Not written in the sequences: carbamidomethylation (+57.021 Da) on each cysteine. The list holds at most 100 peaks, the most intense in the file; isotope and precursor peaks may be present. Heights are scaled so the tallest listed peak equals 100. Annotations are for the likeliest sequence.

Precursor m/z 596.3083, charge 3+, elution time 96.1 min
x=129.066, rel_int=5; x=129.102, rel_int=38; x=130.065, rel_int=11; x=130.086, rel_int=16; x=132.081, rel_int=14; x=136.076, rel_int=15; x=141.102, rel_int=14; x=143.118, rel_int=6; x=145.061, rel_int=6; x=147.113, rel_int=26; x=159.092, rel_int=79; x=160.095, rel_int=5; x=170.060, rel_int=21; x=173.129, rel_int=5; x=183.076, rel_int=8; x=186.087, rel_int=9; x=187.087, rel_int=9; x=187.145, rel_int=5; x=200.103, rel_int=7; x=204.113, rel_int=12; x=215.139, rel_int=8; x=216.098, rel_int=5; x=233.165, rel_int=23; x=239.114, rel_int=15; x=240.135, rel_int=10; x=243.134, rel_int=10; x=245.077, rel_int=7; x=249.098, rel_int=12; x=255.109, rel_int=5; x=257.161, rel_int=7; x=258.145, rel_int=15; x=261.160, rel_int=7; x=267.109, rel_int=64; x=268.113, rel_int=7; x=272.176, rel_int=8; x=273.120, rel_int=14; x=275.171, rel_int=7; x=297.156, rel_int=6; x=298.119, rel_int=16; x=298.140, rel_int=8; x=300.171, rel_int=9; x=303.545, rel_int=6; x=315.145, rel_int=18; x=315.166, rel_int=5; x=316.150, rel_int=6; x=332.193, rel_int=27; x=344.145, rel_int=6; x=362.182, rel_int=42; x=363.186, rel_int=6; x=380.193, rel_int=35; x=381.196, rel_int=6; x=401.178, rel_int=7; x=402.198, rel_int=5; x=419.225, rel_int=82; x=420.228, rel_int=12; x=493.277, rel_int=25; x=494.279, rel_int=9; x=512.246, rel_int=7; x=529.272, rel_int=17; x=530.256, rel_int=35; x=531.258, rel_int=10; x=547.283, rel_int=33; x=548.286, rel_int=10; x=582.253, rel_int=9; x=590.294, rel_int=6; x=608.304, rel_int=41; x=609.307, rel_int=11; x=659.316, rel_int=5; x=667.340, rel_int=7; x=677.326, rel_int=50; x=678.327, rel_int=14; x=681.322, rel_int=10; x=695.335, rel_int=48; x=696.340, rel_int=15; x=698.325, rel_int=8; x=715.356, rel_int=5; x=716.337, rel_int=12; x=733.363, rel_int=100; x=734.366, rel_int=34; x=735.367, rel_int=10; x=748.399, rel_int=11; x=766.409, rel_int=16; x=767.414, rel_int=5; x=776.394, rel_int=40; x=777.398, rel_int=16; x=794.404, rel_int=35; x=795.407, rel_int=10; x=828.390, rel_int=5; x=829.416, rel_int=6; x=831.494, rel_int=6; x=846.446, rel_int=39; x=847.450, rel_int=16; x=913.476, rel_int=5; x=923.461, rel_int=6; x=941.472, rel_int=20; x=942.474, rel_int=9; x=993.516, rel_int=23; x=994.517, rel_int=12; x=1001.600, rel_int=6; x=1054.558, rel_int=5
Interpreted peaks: 147.113 [y1]; 275.171 [y2]; 332.193 [y3]; 419.225 [y4]; 547.283 [y5]; 733.363 [y6]; 846.446 [y7]; 993.516 [y8]; 267.109 [b2]; 380.193 [b3]; 493.277 [b4]; 608.304 [b5]; 695.335 [b6]; 794.404 [b7]; 941.472 [b8]; 1054.558 [b9]; 129.102 [y1-H2O]; 130.086 [y1-NH3]; 257.161 [y2-H2O]; 258.145 [y2-NH3]; 315.166 [y3-NH3]; 402.198 [y4-NH3]; 529.272 [y5-H2O]; 530.256 [y5-NH3]; 715.356 [y6-H2O]; 716.337 [y6-NH3]; 829.416 [y7-NH3]; 249.098 [b2-H2O]; 362.182 [b3-H2O]; 677.326 [b6-H2O]; 776.394 [b7-H2O]; 923.461 [b8-H2O]; 239.114 [a2]; 667.340 [a6]; 766.409 [a7]; 913.476 [a8]; 145.061 [internal SG]; 186.087 [internal GQ]; 215.139 [internal EL-CO]; 216.098 [internal QS]; 233.165 [internal FL-CO]; 243.134 [internal EL]; 255.109 [internal QSG-H2O]; 261.160 [internal FL]; 272.176 [internal LW-CO]; 273.120 [internal QSG]; 298.140 [internal LDS-H2O]; 300.171 [internal LW]; 315.145 [internal WQ]; 316.150 [internal LDS]; 401.178 [internal QSGQ]; 159.092 [W immonium]; 160.095 [W immonium M+1]; 268.113 [b2 M+1]; 363.186 [b3-H2O M+1]; 381.196 [b3 M+1]; 420.228 [y4 M+1]; 494.279 [b4 M+1]; 531.258 [y5-NH3 M+1]; 548.286 [y5 M+1]; 609.307 [b5 M+1]; 678.327 [b6-H2O M+1]; 696.340 [b6 M+1]; 734.366 [y6 M+1]; 735.367 [y6 M+2]; 767.414 [a7 M+1]; 777.398 [b7-H2O M+1]; 795.407 [b7 M+1]; 847.450 [y7 M+1]; 942.474 [b8 M+1]; 994.517 [y8 M+1]
ID: HELLDSVFLWQSGQK - 0.99
Mods: none | Calculated monoisotopic mass: 1785.9050 Da | Error: -1.1 ppm | Matched intensity: 85% | Backbone bonds with an ion: 13 of 14 | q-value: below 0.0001 | Precursor neutral mass: 1785.903 Da | Order not shown by the fragments: H1-E2

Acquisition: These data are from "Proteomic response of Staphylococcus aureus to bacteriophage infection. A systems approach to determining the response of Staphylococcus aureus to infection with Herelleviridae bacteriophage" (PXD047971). The sample under study is from Staphylococcus aureus. Experimental condition: strain: SA191REV (sequence type 239); material: cells; medium: LB. The enzyme used for digestion was trypsin. What were the spectra measured on? Q Exactive HF.